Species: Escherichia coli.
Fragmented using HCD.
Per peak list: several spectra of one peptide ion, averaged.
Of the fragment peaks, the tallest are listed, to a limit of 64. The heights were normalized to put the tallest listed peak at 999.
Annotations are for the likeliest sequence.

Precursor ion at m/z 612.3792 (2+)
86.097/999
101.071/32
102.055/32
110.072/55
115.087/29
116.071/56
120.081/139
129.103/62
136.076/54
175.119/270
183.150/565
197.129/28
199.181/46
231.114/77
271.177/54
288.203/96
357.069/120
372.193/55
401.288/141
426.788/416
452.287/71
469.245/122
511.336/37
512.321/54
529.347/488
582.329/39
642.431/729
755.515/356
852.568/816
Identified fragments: y1 at 175.119; y2 at 288.203; y3 at 401.288; y4 at 529.347; y5 at 642.431; y6 at 755.515; y7 at 852.568; y7^2 at 426.788; b3 at 372.193; b4 at 469.245; b5 at 582.329; y2-NH3 at 271.177; y4-H2O at 511.336; y4-NH3 at 512.321; a2 at 231.114; PLIQ internal at 452.287; immonium L/I at 86.097; immonium Q at 101.071; immonium F at 120.081
Plausible peptides: {"Q[-17.0265]FLPLIQLLR": "99%"}
Modified residues: cyclisation to pyroglutamate on Q1 | Formula: C60H98N14O13 | Theoretical neutral mass: 1222.7438 Da | Protein match: Exopolyphosphatase (ppx, P0AFL6) | Location: 431-440